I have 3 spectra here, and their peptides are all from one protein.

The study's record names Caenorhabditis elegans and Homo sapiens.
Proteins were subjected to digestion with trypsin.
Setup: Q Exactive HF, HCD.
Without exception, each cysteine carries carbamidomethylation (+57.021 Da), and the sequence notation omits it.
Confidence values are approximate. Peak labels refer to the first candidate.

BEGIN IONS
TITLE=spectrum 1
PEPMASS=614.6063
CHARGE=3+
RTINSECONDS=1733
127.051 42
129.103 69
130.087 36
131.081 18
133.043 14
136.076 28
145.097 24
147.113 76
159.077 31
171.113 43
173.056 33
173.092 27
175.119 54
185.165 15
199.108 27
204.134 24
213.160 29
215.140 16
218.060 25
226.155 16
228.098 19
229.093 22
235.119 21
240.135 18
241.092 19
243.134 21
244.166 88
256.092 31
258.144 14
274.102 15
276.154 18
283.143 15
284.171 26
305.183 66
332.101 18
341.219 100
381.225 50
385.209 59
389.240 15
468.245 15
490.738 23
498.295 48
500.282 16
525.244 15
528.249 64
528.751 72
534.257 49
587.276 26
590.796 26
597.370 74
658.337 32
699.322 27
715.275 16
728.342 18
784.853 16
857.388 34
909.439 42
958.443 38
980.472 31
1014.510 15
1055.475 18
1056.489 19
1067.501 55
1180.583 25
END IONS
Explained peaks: y1 = 147.113; y1-H2O = 129.103; y10 = 1067.501; y3 = 381.225; y10++ = 534.257; y8 = 909.439; y1-NH3 = 130.087; b2 = 173.056; y5 = 658.337; y9 = 980.472; b3-H2O = 256.092; imm Y = 136.076; y13++ = 699.322; y11++ = 590.796; y2 = 284.171; y11 = 1180.583; y9++ = 490.738; int(GNG) = 229.093; int(NGC) = 332.101; y15++ = 784.853; y10-H2O++ = 525.244; b3 = 274.102; imm C(cam) = 133.043
Possible sequences: {"GDTGNGCLSAGGHYNPHK": "99%"}

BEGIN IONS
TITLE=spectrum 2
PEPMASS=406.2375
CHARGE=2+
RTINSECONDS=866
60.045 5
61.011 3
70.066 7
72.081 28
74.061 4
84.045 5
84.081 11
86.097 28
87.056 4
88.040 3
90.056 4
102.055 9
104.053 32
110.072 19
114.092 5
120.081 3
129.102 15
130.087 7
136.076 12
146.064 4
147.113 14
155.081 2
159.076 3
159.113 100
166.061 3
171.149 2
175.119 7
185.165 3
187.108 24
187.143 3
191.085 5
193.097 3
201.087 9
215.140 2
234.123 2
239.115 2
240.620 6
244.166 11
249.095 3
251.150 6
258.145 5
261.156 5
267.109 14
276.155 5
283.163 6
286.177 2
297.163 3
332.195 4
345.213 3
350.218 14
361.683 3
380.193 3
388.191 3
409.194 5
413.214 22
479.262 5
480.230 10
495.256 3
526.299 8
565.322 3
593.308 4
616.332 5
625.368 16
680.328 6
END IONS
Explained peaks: a2 = 159.113; imm V = 72.081; imm L/I = 86.097; b2 = 187.108; y3 = 413.214; imm H = 110.072; y5 = 625.368; y1-H2O = 129.102; int(HE) = 267.109; y1 = 147.113; int(VIH) = 350.218; imm K-NH3 = 84.081; imm E = 102.055; y4 = 526.299; y1-NH3 = 130.087; int(IH) = 251.150; imm E-H2O = 84.045; int(VIHE) = 479.262; y2-H2O = 258.145; y2 = 276.155; a1 = 60.045; int(IHE) = 380.193; int(HE-CO) = 239.115; b3 = 286.177
Possible sequences: {"SVVIHEK": "99%"}

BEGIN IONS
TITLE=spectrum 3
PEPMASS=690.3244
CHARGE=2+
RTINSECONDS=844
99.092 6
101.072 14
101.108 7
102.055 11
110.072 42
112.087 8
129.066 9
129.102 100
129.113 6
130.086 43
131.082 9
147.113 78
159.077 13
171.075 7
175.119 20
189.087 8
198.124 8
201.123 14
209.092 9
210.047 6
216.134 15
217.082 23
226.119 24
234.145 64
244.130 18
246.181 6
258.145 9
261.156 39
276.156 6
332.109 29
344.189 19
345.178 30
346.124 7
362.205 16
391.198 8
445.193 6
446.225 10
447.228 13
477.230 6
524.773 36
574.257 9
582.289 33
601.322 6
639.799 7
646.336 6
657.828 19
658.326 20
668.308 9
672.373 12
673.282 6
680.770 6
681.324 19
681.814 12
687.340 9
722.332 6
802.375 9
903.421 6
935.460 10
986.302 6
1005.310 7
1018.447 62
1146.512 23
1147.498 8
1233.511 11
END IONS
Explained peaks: y1-H2O = 129.102; y1 = 147.113; y2 = 234.145; b10 = 1018.447; y1-NH3 = 130.086; y10++ = 524.773; y11++ = 582.289; y3-NH3 = 345.178; b3 = 332.109; b11 = 1146.512; b2 = 217.082; b6 = 658.326; y3-H2O = 344.189; parent-H2O++ = 681.324; y3 = 362.205; y2-H2O = 216.134; imm Q = 101.072; int(GT) = 159.077; parent-NH3++ = 681.814; y9 = 935.460; int(GT-CO) = 131.082; a2 = 189.087; imm R-NH3 = 112.087; y12++ = 639.799; imm K = 101.108; b9 = 903.421; b4 = 445.193; imm R = 129.113; y7 = 722.332; y4 = 477.230
Possible sequences: {"TDDLGRGTSDQSK": "99%"}

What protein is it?
Extracellular superoxide dismutase [Cu-Zn] (sod-4, P34461, Caenorhabditis elegans).

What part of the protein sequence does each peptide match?
GDTGNGCLSAGGHYNPHK (75-92), SVVIHEK (140-146), TDDLGRGTSDQSK (147-159).

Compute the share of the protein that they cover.
Coverage by residue: 38 of 221 (17%).